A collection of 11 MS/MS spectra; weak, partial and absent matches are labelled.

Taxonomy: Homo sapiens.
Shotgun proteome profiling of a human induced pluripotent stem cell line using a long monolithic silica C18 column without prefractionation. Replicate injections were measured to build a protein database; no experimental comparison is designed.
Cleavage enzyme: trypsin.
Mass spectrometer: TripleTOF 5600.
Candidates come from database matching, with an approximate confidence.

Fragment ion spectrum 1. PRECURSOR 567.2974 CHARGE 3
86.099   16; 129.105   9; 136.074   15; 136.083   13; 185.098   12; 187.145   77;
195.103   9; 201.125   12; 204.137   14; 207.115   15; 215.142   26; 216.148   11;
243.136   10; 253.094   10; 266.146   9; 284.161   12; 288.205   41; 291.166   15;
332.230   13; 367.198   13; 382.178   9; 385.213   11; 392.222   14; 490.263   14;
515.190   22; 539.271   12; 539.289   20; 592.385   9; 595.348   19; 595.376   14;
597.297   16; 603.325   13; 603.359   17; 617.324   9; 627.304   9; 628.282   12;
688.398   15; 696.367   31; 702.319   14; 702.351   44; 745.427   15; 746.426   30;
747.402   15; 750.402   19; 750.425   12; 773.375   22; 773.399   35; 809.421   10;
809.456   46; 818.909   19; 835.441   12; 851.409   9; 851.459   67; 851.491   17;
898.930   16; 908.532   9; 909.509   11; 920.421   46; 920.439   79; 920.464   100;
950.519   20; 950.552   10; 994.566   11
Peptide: not identified
Precursor neutral mass: 1698.870 Da

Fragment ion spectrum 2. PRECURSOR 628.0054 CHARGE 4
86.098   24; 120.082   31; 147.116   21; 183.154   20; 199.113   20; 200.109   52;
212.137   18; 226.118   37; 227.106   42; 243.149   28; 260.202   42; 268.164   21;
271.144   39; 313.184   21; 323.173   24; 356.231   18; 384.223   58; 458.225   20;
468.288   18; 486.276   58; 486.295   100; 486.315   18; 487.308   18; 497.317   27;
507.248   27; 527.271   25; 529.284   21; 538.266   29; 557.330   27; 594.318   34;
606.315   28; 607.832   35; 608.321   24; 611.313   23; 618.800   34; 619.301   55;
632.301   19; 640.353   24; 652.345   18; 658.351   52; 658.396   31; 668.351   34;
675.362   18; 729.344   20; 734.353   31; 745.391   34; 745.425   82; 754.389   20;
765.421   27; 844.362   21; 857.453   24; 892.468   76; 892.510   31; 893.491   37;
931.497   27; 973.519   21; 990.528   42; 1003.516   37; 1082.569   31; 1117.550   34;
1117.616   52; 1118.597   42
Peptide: DSHC(cam)HWFSSFKC(cam)DNYSEFR
Reliability: uncertain, 50%
Precursor neutral mass: 2507.992 Da
Assignments: 120.082 imm F, 226.118 y3^2+, 538.266 y4

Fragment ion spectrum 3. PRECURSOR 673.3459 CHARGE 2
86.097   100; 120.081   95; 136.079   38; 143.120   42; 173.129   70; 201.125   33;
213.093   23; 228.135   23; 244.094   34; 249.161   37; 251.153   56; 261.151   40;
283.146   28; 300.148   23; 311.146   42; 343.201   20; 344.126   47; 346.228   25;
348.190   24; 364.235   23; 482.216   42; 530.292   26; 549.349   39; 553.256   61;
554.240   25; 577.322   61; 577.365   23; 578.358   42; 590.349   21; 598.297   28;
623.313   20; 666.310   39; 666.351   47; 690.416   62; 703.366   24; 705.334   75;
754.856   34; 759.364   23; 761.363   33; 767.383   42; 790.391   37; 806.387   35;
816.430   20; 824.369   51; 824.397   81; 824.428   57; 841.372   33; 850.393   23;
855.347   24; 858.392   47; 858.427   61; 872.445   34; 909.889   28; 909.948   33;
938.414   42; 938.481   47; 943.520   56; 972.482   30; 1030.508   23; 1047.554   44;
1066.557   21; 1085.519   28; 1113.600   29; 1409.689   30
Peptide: unidentified
Precursor neutral mass: 1344.677 Da

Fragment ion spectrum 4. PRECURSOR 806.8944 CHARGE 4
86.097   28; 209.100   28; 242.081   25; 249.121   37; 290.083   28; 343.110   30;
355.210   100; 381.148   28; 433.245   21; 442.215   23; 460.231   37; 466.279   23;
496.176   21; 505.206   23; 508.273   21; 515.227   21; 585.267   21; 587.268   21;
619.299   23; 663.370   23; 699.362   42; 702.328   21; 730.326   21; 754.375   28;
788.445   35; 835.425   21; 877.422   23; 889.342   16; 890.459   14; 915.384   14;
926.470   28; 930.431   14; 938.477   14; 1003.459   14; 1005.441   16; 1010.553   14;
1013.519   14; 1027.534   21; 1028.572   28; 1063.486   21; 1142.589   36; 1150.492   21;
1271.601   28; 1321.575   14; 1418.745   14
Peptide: unknown
Precursor neutral mass: 3223.548 Da

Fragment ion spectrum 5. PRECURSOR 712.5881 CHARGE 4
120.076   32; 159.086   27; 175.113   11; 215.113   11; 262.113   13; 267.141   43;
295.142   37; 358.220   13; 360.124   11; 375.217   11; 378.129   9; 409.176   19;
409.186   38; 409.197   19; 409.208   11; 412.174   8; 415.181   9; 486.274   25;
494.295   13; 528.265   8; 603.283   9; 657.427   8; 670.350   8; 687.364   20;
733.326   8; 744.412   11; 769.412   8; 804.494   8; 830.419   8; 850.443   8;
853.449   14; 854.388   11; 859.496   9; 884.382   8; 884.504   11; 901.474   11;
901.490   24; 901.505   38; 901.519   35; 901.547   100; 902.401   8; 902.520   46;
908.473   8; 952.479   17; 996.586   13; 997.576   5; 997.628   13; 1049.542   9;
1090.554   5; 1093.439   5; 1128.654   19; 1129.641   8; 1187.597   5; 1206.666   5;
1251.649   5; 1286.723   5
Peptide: no reliable match
Precursor neutral mass: 2846.323 Da

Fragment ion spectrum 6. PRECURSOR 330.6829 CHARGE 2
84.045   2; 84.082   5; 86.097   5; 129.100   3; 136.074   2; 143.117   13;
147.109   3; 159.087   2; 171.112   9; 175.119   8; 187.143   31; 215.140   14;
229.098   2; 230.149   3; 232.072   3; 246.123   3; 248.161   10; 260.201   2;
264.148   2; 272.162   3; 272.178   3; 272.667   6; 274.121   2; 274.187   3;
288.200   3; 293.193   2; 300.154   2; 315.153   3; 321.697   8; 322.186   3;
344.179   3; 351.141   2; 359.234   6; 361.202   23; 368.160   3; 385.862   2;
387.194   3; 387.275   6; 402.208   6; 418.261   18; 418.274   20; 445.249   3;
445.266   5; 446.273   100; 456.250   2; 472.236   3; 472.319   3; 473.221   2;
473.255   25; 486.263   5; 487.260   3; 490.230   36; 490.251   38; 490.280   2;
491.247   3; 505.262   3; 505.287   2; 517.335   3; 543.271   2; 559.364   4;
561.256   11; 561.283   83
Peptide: none found
Precursor neutral mass: 659.351 Da

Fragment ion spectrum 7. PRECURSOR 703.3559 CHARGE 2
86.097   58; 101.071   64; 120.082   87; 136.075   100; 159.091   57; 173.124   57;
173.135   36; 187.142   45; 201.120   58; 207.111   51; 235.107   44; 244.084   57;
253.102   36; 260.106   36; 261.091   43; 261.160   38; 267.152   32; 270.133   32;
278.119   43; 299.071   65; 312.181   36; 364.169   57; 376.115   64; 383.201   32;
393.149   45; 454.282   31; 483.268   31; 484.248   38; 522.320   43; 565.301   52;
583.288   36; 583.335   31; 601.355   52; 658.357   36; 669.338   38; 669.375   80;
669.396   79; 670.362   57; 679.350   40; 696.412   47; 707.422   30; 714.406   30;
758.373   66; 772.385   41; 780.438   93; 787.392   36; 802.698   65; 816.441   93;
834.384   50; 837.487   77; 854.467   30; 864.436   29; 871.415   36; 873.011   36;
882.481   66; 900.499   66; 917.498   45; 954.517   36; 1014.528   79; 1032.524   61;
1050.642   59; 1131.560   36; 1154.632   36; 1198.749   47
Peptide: unidentified
Precursor neutral mass: 1404.697 Da

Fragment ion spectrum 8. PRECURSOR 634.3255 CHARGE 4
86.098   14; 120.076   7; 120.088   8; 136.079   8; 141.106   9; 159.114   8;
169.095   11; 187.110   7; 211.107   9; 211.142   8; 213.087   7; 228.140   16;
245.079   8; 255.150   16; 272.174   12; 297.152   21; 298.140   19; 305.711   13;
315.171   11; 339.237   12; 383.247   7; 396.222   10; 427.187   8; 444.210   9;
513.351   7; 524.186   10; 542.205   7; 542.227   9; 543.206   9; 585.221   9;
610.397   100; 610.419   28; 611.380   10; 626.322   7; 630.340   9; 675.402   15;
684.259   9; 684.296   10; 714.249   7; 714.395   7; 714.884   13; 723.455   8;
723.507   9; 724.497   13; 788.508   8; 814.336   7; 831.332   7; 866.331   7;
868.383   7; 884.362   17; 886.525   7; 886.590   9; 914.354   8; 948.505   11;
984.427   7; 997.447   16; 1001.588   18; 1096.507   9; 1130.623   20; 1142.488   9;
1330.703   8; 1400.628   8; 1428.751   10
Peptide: none found
Precursor neutral mass: 2533.273 Da

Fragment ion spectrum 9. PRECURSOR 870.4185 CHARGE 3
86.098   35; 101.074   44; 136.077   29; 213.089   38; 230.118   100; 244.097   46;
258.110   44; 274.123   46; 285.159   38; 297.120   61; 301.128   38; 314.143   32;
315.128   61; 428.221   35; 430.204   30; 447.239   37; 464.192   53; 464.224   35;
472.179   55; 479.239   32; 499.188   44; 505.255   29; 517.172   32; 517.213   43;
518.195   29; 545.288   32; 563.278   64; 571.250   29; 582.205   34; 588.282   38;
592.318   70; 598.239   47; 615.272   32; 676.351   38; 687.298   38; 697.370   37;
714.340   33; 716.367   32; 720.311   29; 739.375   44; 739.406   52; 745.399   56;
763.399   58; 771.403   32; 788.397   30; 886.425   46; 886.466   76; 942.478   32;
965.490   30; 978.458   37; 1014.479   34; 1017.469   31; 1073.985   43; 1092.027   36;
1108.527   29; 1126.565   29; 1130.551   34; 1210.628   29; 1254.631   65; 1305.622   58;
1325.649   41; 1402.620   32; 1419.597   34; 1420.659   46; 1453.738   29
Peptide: TC(cam)LFYTIRAQAWSRDIAEDHR
Reliability: outside chance, 35%
Precursor neutral mass: 2608.234 Da
Assignments: 86.098 imm L/I, 136.077 imm Y, 314.143 y5^2+, 1092.027 b18^2+, 1126.565 b9, 1254.631 b10, 1325.649 b11

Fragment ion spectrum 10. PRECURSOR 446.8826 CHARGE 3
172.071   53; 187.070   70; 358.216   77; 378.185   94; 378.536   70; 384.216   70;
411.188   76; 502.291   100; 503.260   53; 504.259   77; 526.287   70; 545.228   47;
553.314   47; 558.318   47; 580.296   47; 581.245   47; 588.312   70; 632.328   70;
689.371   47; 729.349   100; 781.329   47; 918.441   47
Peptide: none found
Precursor neutral mass: 1337.626 Da

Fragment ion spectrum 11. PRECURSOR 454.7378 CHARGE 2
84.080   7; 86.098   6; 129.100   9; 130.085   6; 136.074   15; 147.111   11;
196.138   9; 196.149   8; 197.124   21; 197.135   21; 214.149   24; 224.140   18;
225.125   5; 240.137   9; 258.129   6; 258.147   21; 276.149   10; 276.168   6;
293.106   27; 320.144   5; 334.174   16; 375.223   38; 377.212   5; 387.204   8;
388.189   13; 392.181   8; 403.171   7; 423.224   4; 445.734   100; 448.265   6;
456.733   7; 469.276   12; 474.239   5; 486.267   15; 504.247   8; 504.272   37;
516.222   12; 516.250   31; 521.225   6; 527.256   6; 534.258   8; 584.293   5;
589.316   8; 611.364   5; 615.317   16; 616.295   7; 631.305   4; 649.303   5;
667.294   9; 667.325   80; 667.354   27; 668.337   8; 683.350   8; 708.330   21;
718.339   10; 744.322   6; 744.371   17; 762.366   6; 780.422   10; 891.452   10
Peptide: QIYEVEK
Reliability: favoured, 80%
Precursor neutral mass: 907.461 Da
Assignments: 84.080 imm K-NH3, 86.098 imm L/I, 130.085 y1-NH3, 136.074 imm Y, 147.111 y1, 224.140 b2-H2O, 225.125 b2-NH3, 258.147 y2-H2O, 334.174 y5^2+, 375.223 y3, 377.212 a3, 387.204 b3-H2O, 388.189 b3-NH3, 392.181 internal YEV, 445.734 p-H2O^2+, 504.272 y4, 516.250 b4-H2O, 521.225 internal YEVE, 534.258 b4, 615.317 b5-H2O, 616.295 b5-NH3, 667.325 y5, 744.371 b6-H2O, 762.366 b6, 780.422 y6